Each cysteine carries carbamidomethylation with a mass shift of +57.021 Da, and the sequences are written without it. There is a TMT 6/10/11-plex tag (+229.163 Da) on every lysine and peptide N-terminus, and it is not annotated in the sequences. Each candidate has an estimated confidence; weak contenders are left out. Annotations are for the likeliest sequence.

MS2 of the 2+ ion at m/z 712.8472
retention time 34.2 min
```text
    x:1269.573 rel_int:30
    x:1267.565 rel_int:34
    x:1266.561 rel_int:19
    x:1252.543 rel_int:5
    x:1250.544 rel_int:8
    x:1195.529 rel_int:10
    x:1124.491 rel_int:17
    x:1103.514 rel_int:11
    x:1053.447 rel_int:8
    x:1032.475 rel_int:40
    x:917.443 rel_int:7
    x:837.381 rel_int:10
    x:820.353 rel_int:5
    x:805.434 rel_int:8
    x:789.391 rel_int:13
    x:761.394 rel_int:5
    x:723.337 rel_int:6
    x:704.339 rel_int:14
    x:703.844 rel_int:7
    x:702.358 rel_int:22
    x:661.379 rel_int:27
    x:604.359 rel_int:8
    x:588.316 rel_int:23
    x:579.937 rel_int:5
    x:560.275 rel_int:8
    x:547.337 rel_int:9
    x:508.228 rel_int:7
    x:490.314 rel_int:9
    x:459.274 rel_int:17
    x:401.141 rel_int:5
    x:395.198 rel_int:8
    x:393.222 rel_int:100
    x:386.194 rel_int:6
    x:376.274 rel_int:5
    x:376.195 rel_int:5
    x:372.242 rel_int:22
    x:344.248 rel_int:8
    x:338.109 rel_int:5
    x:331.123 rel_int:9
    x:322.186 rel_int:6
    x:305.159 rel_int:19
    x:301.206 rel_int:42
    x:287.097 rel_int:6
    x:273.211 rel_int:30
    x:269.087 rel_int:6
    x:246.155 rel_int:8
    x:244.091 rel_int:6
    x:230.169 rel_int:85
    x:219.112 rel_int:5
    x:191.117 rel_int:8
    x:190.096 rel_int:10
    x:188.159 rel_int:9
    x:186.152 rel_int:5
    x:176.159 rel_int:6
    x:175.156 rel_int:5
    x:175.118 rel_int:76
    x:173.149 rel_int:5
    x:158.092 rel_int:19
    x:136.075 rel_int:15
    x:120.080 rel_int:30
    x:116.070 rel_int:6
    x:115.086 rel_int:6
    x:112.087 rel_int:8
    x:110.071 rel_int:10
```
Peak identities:
- y1 +R, 175.118
- y2 +F, 322.186
- y3 +A, 393.222
- y6 +SQD, 723.337
- y7 +N, 837.381
- y9 +SE, 1053.447
- y10 +A, 1124.491
- b1 +A, 301.206
- b2 +A, 372.242
- b3 +S, 459.274
- b4 +E, 588.316
- b5 +N, 702.358
- b6 +S, 789.391
- b7 +Q, 917.443
- b8 +D, 1032.475
- b9 +A, 1103.514
- y1-NH3, 158.092
- y2-NH3, 305.159
- y3-NH3, 376.195
- y7-NH3, 820.353
- a1, 273.211
- a2, 344.248
- a6, 761.394
- prec-H2O++, 703.844
- prec-NH3++, 704.339
- internal AF-CO, 191.117
- internal AF, 219.112
- internal EN, 244.091
- internal SEN, 331.123
- immonium R-NH3, 112.087
- immonium F, 120.080
- cleaved tag, 230.169
What it could be:
  AASENSQDAFR (confident, 99%)
Explained intensity: 69%
Cleavages seen: 10 of 10
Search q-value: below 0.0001
Order taken from the database: none

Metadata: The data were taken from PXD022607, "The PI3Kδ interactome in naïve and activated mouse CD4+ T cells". Material from Mus musculus was analysed. The sample: material: CD4+ T cell blasts; extract: streptavidin affinity purification; mixed: p110δ-AviTag vs control pull-down, unstimulated vs TCR-stimulated. enzyme=trypsin. Fragmentation was carried out by HCD, with Q Exactive Plus as the instrument.